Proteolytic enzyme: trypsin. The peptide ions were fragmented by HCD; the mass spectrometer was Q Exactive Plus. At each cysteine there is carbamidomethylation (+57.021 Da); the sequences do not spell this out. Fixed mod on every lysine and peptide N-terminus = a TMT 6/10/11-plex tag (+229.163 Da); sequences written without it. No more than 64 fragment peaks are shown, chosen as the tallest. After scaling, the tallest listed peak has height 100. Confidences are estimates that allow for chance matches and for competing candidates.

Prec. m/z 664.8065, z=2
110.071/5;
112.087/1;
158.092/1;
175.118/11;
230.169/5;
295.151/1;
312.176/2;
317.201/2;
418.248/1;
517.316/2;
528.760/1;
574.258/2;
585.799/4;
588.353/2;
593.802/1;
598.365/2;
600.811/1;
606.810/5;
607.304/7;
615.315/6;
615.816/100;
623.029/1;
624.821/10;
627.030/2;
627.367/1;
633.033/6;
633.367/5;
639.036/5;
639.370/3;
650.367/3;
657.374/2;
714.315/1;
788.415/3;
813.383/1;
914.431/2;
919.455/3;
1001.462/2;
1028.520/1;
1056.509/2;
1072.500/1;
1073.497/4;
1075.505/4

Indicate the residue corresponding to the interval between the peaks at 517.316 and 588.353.
Taking the difference yields 71.037, in agreement with alanine (A), residue mass 71.037.

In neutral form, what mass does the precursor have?
Mass (neutral) 1327.598 Da, computed as (m/z − 1.00728) × 2.

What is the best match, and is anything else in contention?
STVAS[+79.9663]MMHR, 0.99

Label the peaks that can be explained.
prec-H3PO4++ 615.816; y1+ 175.118; imm. H 110.071; intact tag 230.169; b7-H3PO4+ 919.455; b6-H3PO4+ 788.415; b8-H3PO4+ 1056.509; b3+ 517.316; y2+ 312.176; y8-H3PO4+ 914.431; y4+ 574.258; b1+ 317.201; b4+ 588.353; b5-H3PO4+ 657.374; b2+ 418.248; y1-NH3+ 158.092; imm. R-NH3 112.087; b8-H3PO4++ 528.760; y2-NH3+ 295.151; y6-H3PO4+ 714.315; y7-H3PO4+ 813.383

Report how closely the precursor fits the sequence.
The calculated m/z comes out at 664.8063, for an error of +0.3 ppm.

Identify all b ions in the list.
b1, b2, b3 and b4.

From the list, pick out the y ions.
y1, y2 and y4.